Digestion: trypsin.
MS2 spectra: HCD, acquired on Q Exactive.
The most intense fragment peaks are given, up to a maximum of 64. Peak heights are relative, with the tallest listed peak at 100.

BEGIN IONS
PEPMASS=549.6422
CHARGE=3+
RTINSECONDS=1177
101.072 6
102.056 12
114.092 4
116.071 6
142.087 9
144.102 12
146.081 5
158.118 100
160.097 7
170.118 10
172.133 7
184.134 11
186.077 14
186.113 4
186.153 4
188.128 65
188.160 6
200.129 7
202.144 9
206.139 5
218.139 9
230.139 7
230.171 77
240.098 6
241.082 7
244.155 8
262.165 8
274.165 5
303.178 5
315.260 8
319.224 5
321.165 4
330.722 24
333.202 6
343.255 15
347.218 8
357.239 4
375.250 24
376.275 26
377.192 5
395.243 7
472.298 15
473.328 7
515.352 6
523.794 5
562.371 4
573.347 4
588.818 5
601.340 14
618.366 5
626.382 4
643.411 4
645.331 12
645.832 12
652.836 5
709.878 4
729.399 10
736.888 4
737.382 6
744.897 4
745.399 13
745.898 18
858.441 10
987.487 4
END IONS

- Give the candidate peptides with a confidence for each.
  {"[TMT6plex]-IEEQEEQRK[TMT6plex]": 0.99}

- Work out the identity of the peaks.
  101.072 -> immonium Q, 102.056 -> immonium E, 230.171 -> intact tag, 315.260 -> a1, 330.722 -> y3^2+, 343.255 -> b1, 376.275 -> y1, 395.243 -> y4^2+, 472.298 -> b2, 515.352 -> y2-NH3, 523.794 -> y6^2+, 573.347 -> a3, 601.340 -> b3, 643.411 -> y3-NH3, 652.836 -> y8^2+, 729.399 -> b4, 858.441 -> b5, 987.487 -> b6

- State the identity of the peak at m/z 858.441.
  m/z 858.441 = b5; the first 5 residues (IEEQE), charge 1+.